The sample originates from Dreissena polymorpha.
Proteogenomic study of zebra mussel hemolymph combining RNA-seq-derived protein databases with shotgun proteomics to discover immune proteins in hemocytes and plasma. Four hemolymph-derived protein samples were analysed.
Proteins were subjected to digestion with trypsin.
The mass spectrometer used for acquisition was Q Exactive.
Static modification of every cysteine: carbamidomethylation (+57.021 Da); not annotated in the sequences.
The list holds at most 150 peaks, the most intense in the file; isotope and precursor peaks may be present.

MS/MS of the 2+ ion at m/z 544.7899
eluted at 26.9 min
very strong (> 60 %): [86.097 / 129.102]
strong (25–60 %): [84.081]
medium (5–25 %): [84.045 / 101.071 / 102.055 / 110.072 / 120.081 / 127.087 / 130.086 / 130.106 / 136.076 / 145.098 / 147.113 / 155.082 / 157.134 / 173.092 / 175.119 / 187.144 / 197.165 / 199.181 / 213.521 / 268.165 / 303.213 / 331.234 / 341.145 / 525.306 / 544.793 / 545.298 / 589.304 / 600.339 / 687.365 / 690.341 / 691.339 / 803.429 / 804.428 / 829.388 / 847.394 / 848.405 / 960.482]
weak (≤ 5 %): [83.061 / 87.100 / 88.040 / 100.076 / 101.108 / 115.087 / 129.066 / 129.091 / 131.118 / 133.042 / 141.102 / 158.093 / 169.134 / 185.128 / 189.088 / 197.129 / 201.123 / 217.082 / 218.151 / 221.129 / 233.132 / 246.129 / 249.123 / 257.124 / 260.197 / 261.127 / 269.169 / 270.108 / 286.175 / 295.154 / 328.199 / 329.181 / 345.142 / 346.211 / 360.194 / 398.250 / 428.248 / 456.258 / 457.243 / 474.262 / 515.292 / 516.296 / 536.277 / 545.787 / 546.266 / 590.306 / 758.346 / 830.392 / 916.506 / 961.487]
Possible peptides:
- KLCSPGDALK, 99%
Molecular formula: C46H81N13O15S
Calculated mass: 1087.5696 Da
Explained intensity: 54%
Annotated peaks:
ion	m/z
imm(K-17)	84.081
imm(L/I)	86.097
imm(L/I) 13C	87.100
imm(D)	88.040
a1	101.108
y1-18	129.102
y1-17	130.086
y1-18 13C	130.106
imm(C(cam))	133.042
y1	147.113
y2	260.197
int. PGD	270.108
y3	331.234
int. PGDA	341.145
y4-18	428.248
prec-17^2+	536.277
prec^2+	544.793
prec^2+ 13C	545.298
y6	600.339
y7	687.365
b7	758.346
b8	829.388
b8 13C	830.392
y8	847.394
y8 13C	848.405
y9	960.482
y9 13C	961.487